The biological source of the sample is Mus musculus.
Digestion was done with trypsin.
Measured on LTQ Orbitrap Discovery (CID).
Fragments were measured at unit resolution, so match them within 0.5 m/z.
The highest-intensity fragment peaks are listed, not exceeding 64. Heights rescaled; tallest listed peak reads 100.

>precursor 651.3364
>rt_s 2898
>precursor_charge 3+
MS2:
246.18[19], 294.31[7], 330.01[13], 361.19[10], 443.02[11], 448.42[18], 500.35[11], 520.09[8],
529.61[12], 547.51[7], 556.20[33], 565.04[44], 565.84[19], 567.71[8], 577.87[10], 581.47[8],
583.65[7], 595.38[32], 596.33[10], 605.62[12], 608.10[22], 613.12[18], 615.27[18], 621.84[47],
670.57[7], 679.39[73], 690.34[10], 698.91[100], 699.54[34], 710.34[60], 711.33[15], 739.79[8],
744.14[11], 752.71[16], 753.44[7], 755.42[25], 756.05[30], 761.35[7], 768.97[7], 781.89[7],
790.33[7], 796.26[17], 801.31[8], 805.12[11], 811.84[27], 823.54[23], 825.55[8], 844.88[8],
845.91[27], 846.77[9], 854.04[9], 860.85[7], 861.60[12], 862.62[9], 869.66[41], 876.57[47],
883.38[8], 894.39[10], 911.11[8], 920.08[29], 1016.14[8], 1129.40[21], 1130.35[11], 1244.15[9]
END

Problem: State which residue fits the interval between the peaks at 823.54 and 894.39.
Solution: A gap of 70.85 fits alanine (A), residue mass 71.04.

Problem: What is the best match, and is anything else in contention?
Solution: ISELLGMDKAALDFSDAR - 99%

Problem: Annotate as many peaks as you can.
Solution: y2+ at 246.18, b3+ at 330.01, y3+ at 361.19, y4+ at 448.42, b10++ at 529.61, y10++ at 547.51, b5+ at 556.20, b11++ at 565.04, y5+ at 595.38, y5+ M+1 at 596.33, b12++ at 621.84, b13++ at 679.39, y13++ at 698.91, y6+ at 710.34, y6+ M+1 at 711.33, y14++ at 755.42, b15++ at 796.26, y15++ at 811.84, y7+ at 823.54, b16-H2O++ at 844.88, b16++ at 854.04, y16++ at 876.57, y8+ at 894.39, y17-H2O++ at 911.11, y17++ at 920.08

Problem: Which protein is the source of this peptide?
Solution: Ryanodine receptor 2 (Ryr2, E9Q401), residues 4665 to 4682.

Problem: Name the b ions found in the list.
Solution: b3, b5, b10, b11, b12, b13, b15 and b16.

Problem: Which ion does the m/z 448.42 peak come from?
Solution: m/z 448.42 is labelled y4+, which refers to the last 4 residues (SDAR), charge 1+.